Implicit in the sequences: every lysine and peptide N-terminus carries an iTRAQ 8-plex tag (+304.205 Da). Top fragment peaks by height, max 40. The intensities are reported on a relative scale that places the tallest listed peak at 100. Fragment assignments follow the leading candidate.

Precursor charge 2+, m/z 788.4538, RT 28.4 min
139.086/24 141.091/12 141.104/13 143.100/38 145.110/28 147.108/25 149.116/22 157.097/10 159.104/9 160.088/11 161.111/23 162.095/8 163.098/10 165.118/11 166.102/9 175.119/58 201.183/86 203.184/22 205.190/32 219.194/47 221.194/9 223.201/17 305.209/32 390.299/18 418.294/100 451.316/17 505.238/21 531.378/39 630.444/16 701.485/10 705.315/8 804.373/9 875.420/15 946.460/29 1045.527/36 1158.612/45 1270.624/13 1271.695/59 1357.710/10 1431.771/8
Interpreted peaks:
m/z 175.12: y(1)+
m/z 305.21: cleaved tag
m/z 390.30: a(1)+
m/z 418.29: b(1)+
m/z 505.24: y(4)+
m/z 531.38: b(2)+
m/z 630.44: b(3)+
m/z 701.49: b(4)+
m/z 705.32: y(6)+
m/z 804.37: y(7)+
m/z 875.42: y(8)+
m/z 946.46: y(9)+
m/z 1045.53: y(10)+
m/z 1158.61: y(11)+
Peptide candidates:
* LIVAAVAESNER (very strong, 99%)
Modified residues: only the fixed ones | Precursor mass error: -0.3 ppm | Explained intensity: 43% | Bond coverage: 8 of 11 | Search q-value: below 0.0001 | Organism: Acanthochromis polyacanthus | Measured neutral mass: 1574.893 Da

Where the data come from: The sample originates from Acanthochromis polyacanthus. The sample: material: whole brain; time: juvenile, 5 weeks old; extract: protein, tryptic peptides, SCX fractionated; mixed channels: control and elevated CO2 (short-term, long-term, inter-generational) for sensitive and tolerant parental phenotypes. Peptides were generated by digestion with trypsin. Instrument: Q Exactive HF.